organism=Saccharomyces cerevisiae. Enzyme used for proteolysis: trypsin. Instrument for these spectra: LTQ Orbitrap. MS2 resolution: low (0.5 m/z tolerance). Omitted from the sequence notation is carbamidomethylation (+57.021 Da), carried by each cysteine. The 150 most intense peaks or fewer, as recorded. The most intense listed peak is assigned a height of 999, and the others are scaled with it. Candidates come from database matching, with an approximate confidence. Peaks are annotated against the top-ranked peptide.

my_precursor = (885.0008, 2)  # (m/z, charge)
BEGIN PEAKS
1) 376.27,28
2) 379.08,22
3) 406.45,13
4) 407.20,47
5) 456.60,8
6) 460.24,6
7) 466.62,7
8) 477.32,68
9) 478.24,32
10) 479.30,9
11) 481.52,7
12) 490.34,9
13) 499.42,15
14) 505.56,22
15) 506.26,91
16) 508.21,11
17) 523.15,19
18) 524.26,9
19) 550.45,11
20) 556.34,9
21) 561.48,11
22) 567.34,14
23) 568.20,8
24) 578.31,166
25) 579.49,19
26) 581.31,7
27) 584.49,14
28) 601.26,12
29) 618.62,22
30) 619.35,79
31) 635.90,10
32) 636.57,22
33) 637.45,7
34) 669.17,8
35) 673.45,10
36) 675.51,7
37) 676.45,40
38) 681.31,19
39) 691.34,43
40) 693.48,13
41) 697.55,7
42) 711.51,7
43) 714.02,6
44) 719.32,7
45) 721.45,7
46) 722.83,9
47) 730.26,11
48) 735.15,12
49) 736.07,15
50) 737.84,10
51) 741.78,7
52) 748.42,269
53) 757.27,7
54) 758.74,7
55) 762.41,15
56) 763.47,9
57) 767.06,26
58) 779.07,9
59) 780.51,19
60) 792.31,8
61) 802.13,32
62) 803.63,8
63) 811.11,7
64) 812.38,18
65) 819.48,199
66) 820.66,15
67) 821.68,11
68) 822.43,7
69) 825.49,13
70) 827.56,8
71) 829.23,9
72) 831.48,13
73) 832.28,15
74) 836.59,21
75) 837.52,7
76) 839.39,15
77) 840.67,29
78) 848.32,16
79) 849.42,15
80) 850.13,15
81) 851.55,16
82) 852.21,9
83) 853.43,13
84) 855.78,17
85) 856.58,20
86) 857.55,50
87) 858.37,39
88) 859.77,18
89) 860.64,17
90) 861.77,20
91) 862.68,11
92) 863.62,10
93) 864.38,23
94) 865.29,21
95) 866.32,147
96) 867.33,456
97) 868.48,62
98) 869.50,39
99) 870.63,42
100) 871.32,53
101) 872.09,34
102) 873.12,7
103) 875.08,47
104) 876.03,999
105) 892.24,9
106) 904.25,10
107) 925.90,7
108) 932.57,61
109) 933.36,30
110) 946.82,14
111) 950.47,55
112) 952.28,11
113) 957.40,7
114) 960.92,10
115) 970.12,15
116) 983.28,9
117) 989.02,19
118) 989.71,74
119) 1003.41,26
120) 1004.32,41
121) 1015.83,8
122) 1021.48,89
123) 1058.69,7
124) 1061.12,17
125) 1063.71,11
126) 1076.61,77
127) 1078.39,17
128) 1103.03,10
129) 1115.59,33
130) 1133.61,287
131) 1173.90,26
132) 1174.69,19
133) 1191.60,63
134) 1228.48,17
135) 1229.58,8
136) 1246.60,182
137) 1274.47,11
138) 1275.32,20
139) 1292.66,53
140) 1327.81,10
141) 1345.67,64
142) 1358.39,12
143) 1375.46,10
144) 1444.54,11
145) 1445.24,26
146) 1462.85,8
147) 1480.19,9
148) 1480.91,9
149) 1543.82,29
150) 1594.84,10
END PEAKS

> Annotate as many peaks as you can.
{"876.03": "precursor-H2O++", "1133.61": "y12", "748.42": "y7", "819.48": "y8", "1246.60": "y13", "578.31": "y5", "506.26": "b5-NH3", "1021.48": "b11", "619.35": "b6-NH3", "1076.61": "y11", "989.71": "y10", "477.32": "y4", "1345.67": "y14", "1191.60": "b13", "950.47": "b10", "1292.66": "b14", "407.20": "b4-NH3", "691.34": "y6", "676.45": "b7-NH3", "1115.59": "y12-H2O", "1543.82": "y16", "376.27": "y3", "1173.90": "b13-H2O", "636.57": "b6", "579.49": "y5 isotope", "820.66": "y8 isotope", "637.45": "b6 isotope"}

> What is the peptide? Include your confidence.
QPVVVIGSGLAGLTTSNR
How sure: confident
Other candidates: none